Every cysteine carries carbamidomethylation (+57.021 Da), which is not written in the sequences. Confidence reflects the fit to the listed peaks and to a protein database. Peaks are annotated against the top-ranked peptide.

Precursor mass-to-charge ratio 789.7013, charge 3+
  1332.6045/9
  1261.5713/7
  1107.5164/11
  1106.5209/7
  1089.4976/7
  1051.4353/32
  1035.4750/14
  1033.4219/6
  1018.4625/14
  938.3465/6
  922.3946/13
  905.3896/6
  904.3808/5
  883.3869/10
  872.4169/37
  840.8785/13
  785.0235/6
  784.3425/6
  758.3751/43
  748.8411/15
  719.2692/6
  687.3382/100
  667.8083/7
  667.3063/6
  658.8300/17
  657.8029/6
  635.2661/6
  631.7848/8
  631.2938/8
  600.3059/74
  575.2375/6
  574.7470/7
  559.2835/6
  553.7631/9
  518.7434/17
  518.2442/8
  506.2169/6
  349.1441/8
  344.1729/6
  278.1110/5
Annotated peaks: [(600.3059, "y5"), (687.3382, "y6"), (344.1729, "y6++"), (758.3751, "y7"), (872.4169, "y8"), (1035.4750, "y9"), (518.2442, "y9++"), (1106.5209, "y10"), (553.7631, "y10++"), (658.8300, "y12++"), (506.2169, "b5"), (635.2661, "b6"), (922.3946, "b8"), (1051.4353, "b9"), (1261.5713, "b11"), (1332.6045, "b12"), (1018.4625, "y9-NH3"), (1089.4976, "y10-NH3"), (904.3808, "b8-H2O"), (1033.4219, "b9-H2O"), (278.1110, "int YN"), (559.2835, "int PIAYN"), (905.3896, "b8-H2O M+1")]
Matches:
#1 IGYGDEWTEPIAYNASPNDVR [99%]
Modifications: none
Molecular formula: C105H151N27O36
Calculated mass: 2366.0815 Da
Intensity explained: 75%
Cleavages seen: 10 of 20
Measured neutral mass: 2366.082 Da
Residues the ladder does not order: I1-D5, W7-T8, P10-I11, P17-R21

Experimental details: Species of origin: Mycobacterium phage Bxb1. Conditions of this sample: material: purified phage particles; extract: SDS lysate, S-trap tryptic digest. Digestion: trypsin. Source instrument: timsTOF Pro 2.